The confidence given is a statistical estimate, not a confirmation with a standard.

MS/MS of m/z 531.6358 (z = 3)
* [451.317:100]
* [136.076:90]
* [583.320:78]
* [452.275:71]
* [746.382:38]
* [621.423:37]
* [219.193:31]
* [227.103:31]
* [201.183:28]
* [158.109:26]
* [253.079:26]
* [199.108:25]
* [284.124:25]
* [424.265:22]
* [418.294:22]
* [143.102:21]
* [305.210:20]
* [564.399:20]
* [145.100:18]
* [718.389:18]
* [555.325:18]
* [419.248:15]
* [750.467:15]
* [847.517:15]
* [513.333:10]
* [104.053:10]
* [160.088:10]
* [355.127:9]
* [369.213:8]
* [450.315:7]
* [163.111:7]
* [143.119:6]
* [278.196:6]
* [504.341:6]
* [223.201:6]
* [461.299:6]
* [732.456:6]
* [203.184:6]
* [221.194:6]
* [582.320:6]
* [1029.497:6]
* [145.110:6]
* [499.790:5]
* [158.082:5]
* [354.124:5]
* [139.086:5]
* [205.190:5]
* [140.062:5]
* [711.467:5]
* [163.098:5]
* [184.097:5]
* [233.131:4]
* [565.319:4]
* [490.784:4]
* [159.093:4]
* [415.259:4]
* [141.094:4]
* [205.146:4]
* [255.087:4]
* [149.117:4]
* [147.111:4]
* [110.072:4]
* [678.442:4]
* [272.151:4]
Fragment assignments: {"451.317": "y1", "564.399": "y2", "621.423": "y3", "750.467": "y4", "847.517": "y5", "424.265": "y5 2+", "452.275": "b1", "583.320": "b2", "746.382": "b3", "1029.497": "b6", "732.456": "y4-H2O", "415.259": "y5-H2O 2+", "555.325": "a2", "718.389": "a3", "199.108": "PE-CO internal", "227.103": "PE internal", "284.124": "PEG internal", "104.053": "imm M", "136.076": "imm Y", "305.210": "whole tag"}
Ranked matches:
  (itraq8)-FMYPEGIK(itraq8) (confidence 0.99)
Modified residues: an iTRAQ 8-plex tag on the N-terminus and an iTRAQ 8-plex tag on K8; Formula: C61[13C]14H117N15[15N]2O18S; Theoretical neutral mass: 1591.8894 Da; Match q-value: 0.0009; From protein: 10-formyltetrahydrofolate dehydrogenase (C7M84_014802, A0A3R7PD39); Protein positions: 187-194; Protein's organism: Penaeus vannamei; Order not shown by the fragments: none

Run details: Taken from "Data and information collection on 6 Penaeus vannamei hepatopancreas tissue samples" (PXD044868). Taxon: Penaeus vannamei. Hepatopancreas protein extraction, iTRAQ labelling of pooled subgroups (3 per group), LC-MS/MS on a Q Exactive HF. Recorded for this sample: material: hepatopancreas; treatment: white spot syndrome virus infection; time: 12 h post infection. Proteins were cut into peptides with trypsin. Data acquired on Q Exactive HF.